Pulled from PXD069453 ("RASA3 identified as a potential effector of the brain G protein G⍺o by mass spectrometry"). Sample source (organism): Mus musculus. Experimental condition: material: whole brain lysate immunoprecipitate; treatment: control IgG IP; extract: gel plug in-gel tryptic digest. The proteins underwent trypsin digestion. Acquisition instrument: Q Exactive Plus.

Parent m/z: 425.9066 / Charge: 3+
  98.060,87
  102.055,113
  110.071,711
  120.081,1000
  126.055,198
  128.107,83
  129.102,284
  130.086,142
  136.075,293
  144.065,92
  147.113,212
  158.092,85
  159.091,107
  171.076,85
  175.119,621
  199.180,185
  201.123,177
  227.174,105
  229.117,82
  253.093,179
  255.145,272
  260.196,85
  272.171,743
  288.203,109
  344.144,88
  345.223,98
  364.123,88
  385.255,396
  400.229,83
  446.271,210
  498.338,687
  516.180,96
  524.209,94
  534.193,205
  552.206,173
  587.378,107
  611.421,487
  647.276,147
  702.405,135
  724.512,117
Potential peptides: {"[Acetyl]-EQDHIIIIPR": "highly likely, 85%"}
Theoretical neutral mass: 1274.6983 Da; Explained intensity: 58%; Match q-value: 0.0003; Protein: Gamma-adducin (Add3, Q9QYB5); Species: Mus musculus; Measured neutral mass: 1274.698 Da; Order not fixed by the main ion series: E1-H4
Peaks accounted for: 175.119 [y(1)], 272.171 [y(2)], 385.255 [y(3)], 498.338 [y(4)], 611.421 [y(5)], 724.512 [y(6)], 552.206 [b(4)], 158.092 [y(1)-NH3], 255.145 [y(2)-NH3], 534.193 [b(4)-H2O], 647.276 [b(5)-H2O], 144.065 [a(1)], 524.209 [a(4)], 199.180 [internal II-CO], 227.174 [internal II], 253.093 [internal DH], 102.055 [imm. E], 110.071 [imm. H]